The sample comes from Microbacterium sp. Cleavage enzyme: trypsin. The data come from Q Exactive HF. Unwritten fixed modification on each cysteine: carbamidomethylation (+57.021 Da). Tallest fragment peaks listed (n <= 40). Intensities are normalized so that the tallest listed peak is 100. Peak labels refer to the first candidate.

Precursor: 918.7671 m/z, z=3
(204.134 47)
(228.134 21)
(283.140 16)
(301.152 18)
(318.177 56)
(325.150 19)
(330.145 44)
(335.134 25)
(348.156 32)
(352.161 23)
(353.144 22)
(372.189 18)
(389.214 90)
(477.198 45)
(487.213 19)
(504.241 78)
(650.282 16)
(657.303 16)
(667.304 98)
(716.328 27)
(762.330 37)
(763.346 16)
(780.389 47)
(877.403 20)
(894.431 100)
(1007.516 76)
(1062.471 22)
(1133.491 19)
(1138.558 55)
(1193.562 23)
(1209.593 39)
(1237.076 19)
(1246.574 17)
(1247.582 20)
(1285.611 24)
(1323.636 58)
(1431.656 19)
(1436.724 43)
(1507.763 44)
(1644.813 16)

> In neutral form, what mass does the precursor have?
2753.279 Da [(m/z − 1.00728) × 3].

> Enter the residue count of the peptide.
Number of residues: 25.

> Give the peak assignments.
204.134 y2 +GK; 318.177 y3 +N; 389.214 y4 +A; 504.241 y5 +D; 667.304 y6 +Y; 780.389 y7 +L; 894.431 y8 +N; 1007.516 y9 +L; 1138.558 y10 +M; 1209.593 y11 +A; 1323.636 y12 +N; 1436.724 y13 +L; 1507.763 y14 +A; 1644.813 y15 +H; 283.140 b3 +ANP; 1431.656 b13; 716.328 b13^2; 301.152 y3-NH3; 372.189 y4-NH3; 487.213 y5-NH3; 650.282 y6-NH3; 325.150 y6-H2O^2; 877.403 y8-NH3; 352.161 b4-H2O; 353.144 b4-NH3; 228.134 internal-LN; 330.145 internal-PSY-H2O; 348.156 internal-PSY; 477.198 internal-PSYE

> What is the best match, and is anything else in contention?
* ANPSYEGLDYHALNAMLNLYDANGK, near certain

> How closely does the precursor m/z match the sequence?
Against the calculated m/z of 918.7658, the error is +1.4 ppm.